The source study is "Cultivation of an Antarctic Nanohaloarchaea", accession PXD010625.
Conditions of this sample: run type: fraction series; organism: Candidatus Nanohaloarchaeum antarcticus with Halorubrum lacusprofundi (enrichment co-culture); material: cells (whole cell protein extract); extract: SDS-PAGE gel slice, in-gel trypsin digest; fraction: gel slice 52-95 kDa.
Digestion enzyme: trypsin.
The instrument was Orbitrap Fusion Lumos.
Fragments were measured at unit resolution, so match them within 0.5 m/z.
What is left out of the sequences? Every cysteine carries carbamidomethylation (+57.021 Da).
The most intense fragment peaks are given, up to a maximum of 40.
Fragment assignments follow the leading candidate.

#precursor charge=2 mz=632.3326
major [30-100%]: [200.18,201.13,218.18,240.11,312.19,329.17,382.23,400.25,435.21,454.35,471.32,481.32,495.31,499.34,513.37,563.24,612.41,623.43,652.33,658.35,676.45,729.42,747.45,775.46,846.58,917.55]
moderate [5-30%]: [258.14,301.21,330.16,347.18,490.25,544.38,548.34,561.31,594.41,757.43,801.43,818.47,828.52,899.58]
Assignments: y2-H2O at 200.18; y2 at 218.18; a3 at 258.14; y3 at 347.18; b4-H2O at 382.23; b4 at 400.25; b5-H2O at 481.32; b5 at 499.34; b6-H2O at 594.41; b6 at 612.41; precursor-H2O++ at 623.43; y6 at 652.33; b7-H2O at 757.43; b7 at 775.46; a8 at 818.47; b8-H2O at 828.52; b8 at 846.58; b9-H2O at 899.58; b9 at 917.55
ID: VSVNVIYAAEQA [high, 99%]
Molecular formula: C56H90N14O19
Error: -0.0 ppm
Bonds covered: 7 of 11
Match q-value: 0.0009